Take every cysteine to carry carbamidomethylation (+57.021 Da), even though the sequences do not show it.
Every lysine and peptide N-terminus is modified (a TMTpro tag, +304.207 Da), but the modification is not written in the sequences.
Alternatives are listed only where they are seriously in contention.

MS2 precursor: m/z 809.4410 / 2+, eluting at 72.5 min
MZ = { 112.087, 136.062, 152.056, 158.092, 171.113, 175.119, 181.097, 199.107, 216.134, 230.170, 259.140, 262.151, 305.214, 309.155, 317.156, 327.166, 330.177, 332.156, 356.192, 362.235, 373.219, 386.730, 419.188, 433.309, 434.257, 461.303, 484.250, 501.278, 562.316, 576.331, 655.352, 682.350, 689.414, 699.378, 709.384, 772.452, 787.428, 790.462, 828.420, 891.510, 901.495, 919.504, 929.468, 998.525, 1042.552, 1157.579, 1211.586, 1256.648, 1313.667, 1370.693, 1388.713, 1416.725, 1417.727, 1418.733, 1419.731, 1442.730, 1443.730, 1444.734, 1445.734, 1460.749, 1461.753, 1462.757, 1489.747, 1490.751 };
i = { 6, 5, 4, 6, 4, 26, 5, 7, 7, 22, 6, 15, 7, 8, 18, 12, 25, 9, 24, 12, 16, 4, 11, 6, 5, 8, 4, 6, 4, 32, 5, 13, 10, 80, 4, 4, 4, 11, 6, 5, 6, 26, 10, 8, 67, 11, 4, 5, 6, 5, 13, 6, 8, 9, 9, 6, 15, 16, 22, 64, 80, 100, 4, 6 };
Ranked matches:
* GVDLTEPTQPTR [high]
PTMs: only the fixed ones
Molecular formula: C63[13C]7H117N17[15N]2O24
Calculated mass: 1616.8694 Da
Explained intensity: 46%
Cleavages seen: 9 of 11
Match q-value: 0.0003
From protein: Ras-related protein Rab-5A (RAB5A, P20339)
Residues: 198-209
Order not shown by the fragments: P7-T8, P10-T11
Peak labels:
* 175.119 = y1 +R
* 373.219 = y3 +PT
* 501.278 = y4 +Q
* 699.378 = y6 +PT
* 828.420 = y7 +E
* 929.468 = y8 +T
* 1042.552 = y9 +L
* 1157.579 = y10 +D
* 1256.648 = y11 +V
* 362.235 = b1 +G
* 461.303 = b2 +V
* 576.331 = b3 +D
* 689.414 = b4 +L
* 790.462 = b5 +T
* 919.504 = b6 +E
* 158.092 = y1-NH3
* 259.140 = y2-NH3
* 356.192 = y3-NH3
* 484.250 = y4-NH3
* 682.350 = y6-NH3
* 772.452 = b5-H2O
* 901.495 = b6-H2O
* 433.309 = a2
* 891.510 = a6
* 171.113 = internal PT-CO
* 181.097 = internal PT-H2O
* 199.107 = internal PT
* 309.155 = internal PTQ-H2O
* 327.166 = internal PTQ
* 112.087 = imm R-NH3
* 305.214 = tag ion

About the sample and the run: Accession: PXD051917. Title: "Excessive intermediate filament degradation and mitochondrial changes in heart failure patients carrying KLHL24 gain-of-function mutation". Sample: Homo sapiens. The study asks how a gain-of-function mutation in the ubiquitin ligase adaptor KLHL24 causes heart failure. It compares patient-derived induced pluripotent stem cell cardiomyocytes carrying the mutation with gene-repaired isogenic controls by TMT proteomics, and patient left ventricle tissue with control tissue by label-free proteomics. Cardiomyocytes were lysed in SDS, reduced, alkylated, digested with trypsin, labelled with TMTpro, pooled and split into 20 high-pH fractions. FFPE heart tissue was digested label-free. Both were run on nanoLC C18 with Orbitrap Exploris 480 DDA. Cleaved with trypsin. The measurements used Orbitrap Exploris 480 as the mass spectrometer and HCD for fragmentation.